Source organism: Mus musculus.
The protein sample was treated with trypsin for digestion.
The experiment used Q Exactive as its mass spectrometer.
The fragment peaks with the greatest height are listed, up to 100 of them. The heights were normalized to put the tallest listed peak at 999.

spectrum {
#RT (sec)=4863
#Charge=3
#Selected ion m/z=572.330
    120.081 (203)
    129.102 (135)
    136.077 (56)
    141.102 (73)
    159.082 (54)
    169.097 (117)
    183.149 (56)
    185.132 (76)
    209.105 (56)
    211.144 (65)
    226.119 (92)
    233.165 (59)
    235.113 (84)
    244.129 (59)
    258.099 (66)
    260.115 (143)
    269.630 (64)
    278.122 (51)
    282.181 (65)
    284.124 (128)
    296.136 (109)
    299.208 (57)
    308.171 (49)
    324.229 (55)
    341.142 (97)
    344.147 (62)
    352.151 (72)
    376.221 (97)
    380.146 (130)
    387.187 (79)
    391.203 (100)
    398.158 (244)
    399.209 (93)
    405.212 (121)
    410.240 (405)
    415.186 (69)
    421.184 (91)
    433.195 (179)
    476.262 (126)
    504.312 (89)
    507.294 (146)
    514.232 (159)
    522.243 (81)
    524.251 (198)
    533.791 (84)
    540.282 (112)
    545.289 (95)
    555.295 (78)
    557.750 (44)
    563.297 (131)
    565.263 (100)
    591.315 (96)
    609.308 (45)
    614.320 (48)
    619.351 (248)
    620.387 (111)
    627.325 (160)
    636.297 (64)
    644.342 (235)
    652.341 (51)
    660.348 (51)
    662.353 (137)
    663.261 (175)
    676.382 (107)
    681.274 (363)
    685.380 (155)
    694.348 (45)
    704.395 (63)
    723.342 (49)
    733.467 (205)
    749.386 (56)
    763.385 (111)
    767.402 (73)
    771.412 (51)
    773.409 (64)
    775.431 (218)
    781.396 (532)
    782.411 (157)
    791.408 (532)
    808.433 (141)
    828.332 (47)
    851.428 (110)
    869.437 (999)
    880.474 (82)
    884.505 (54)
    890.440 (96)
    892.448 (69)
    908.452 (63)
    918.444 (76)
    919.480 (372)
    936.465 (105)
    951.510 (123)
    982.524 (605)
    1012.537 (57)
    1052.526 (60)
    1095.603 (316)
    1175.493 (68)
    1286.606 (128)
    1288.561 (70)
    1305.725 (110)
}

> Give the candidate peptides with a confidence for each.
1. PALQPLLISYDKAASK: high

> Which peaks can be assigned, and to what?
869.437  y8
982.524  y9
410.240  b4
1095.603  y10
619.351  y6
733.467  b7
782.411  y7
507.294  b5
129.102  y1-H2O
169.097  b2
620.387  b6
851.428  y8-H2O
1305.725  y12
376.221  y4
504.312  y5
141.102  a2
282.181  b3
136.077  immonium Y
324.229  internal PLL